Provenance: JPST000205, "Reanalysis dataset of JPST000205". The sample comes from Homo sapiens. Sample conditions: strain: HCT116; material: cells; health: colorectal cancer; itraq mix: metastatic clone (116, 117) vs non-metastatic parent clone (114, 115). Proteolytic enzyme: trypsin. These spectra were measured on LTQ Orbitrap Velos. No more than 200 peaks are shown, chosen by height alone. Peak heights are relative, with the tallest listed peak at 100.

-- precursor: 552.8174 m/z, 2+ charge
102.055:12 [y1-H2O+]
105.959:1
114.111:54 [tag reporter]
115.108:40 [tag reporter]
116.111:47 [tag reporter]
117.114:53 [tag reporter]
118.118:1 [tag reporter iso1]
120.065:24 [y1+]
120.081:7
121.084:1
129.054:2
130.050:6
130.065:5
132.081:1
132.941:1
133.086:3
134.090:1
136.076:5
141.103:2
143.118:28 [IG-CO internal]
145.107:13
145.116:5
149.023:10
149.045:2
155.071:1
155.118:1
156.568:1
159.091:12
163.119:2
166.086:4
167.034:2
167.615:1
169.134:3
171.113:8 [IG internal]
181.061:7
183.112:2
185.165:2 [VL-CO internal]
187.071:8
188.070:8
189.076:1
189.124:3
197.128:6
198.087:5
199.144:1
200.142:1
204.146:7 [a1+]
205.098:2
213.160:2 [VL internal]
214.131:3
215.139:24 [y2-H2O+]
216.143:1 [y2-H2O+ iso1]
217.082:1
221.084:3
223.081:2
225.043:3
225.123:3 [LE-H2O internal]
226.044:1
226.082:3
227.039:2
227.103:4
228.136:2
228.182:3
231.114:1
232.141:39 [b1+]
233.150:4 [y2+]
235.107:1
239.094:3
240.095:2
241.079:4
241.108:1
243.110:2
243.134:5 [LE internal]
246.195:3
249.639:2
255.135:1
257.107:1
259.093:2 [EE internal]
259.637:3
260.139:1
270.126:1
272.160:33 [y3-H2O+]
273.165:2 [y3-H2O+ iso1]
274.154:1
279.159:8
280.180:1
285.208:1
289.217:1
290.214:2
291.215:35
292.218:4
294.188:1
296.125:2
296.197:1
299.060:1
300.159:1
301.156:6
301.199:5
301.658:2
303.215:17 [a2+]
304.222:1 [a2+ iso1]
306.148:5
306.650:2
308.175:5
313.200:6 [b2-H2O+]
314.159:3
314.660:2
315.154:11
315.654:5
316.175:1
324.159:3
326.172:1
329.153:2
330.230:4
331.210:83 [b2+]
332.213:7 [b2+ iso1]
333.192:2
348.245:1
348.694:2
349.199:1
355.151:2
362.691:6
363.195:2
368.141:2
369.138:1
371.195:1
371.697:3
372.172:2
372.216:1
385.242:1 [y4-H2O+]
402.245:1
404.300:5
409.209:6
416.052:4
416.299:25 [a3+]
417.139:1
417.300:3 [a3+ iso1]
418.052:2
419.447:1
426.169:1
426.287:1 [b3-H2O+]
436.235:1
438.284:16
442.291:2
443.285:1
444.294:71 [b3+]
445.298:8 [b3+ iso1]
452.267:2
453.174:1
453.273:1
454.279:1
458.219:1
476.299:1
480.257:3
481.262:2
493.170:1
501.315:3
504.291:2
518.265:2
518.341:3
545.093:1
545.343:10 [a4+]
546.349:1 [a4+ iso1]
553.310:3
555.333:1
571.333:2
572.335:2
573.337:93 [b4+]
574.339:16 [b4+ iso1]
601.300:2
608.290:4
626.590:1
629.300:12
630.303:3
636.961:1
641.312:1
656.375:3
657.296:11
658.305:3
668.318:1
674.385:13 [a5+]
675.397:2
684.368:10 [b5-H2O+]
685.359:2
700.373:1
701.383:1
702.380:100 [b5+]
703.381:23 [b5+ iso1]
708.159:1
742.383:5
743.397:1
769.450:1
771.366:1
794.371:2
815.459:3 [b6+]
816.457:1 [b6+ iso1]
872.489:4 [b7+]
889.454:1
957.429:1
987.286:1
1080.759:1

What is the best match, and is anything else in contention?
(+144.10)-SVLEEIGLT
Estimated probability: 99%

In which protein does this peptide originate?
AP-1 complex subunit sigma-2 (AP1S2, P56377), residues 149 to 157.

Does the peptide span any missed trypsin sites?
No missed cleavages.